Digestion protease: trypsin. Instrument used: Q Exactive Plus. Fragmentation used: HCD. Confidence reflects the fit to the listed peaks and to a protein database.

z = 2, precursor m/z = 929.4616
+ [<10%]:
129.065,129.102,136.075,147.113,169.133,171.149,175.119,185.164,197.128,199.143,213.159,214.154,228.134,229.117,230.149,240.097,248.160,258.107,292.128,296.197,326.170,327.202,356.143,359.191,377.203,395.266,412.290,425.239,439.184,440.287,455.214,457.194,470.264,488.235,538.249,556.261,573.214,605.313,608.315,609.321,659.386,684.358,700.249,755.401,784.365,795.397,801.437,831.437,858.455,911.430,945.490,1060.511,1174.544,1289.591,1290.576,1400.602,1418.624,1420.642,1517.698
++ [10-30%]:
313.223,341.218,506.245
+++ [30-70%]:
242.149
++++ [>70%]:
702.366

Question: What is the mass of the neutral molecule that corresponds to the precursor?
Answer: 1856.909 Da, where the mass equals 2 times (m/z − 1.00728).

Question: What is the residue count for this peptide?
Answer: 18 amino acid residues.

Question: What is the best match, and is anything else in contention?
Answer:
1. GALVVEDNDSGVPVEETK [0.99]

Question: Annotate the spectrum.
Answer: [(129.065, "b2"), (129.102, "y1-H2O"), (147.113, "y1"), (169.133, "internal VP-CO"), (171.149, "internal VV-CO"), (185.164, "internal LV-CO"), (197.128, "internal VP"), (199.143, "internal VV"), (213.159, "internal LV"), (214.154, "a3"), (229.117, "internal VE"), (230.149, "y2-H2O"), (242.149, "b3"), (248.160, "y2"), (296.197, "internal VPV"), (313.223, "a4"), (326.170, "internal PVE"), (341.218, "b4"), (359.191, "y3-H2O"), (377.203, "y3"), (412.290, "a5"), (425.239, "internal VPVE"), (440.287, "b5"), (455.214, "internal PVEE"), (488.235, "y4-H2O"), (506.245, "y4"), (556.261, "internal PVEET"), (605.313, "y5"), (684.358, "b7"), (702.366, "y6"), (801.437, "y7"), (858.455, "y8"), (945.490, "y9"), (1060.511, "y10"), (1289.591, "y12"), (1418.624, "y13"), (1517.698, "y14")]

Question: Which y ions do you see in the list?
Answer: y1, y2, y3, y4, y5, y6, y7, y8, y9, y10, y12, y13 and y14.

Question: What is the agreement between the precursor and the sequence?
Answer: theoretical_mz=929.4575; error=+4.5 ppm.